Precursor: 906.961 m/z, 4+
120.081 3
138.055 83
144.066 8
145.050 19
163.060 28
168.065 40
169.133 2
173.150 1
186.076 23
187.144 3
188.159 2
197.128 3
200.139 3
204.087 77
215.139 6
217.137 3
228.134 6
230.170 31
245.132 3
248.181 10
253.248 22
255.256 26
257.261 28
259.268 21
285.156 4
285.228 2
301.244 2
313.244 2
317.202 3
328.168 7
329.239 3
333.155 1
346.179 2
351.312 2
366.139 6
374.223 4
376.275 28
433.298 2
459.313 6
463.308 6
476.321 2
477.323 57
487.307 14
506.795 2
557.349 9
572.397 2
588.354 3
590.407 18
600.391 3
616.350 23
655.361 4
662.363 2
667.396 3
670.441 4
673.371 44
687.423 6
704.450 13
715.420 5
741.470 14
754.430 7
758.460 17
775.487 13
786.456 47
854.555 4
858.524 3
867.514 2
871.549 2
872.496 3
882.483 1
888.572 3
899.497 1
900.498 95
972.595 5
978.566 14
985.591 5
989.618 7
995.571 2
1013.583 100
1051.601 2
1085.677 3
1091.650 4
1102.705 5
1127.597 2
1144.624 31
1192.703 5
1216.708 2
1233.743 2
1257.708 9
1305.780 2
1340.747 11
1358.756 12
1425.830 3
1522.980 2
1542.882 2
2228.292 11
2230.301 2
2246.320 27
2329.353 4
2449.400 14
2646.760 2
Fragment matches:
mz,ion
138.06,HexNAc fragment oxonium
144.07,HexNAc fragment oxonium
168.07,HexNAc-2H2O oxonium
186.08,HexNAc-H2O oxonium
187.14,internal-LT-CO
197.13,internal-LT-H2O
200.14,internal-LN-CO
204.09,HexNAc oxonium
215.14,internal-LT
217.14,internal-LM-CO
228.13,internal-LN
230.17,cleaved tag
245.13,internal-LM
285.16,internal-GLN
317.20,b1
328.17,internal-MLT-H2O
346.18,internal-MLT
366.14,HexHexNAc oxonium
374.22,b2
376.28,y1
459.31,a3
477.32,y2
487.31,b3
572.40,y3-H2O
588.35,a4
590.41,y3
616.35,b4
655.36,b5-H2O
673.37,b5
687.42,y4-NH3
704.45,y4
758.46,y5-NH3
775.49,y5
786.46,b6
871.55,y6-NH3
882.48,b7-H2O
888.57,y6
900.50,b7
972.60,y7-NH3
985.59,a8
989.62,y7
995.57,b8-H2O
1013.58,b8
1085.68,y8-NH3
1102.71,y8
1127.60,b9-NH3
1144.62,b9
1216.71,y9-NH3
1233.74,y9
1257.71,b10
1340.75,b11-H2O
1358.76,b11
1542.88,b13
2246.32,Y0
2449.40,Y1
Call: [TMT6plex]-SGLEGLNLMLTLANITK[TMT6plex], glycosylated (about 1379 Da of glycan, composition uncertain)
Confidence in the match: strong, 90%

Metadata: Organism: Lathyrus oleraceus subsp. oleraceus. The sample: material: seed protein isolate. Proteins were subjected to digestion with trypsin. MS instrument: Q Exactive.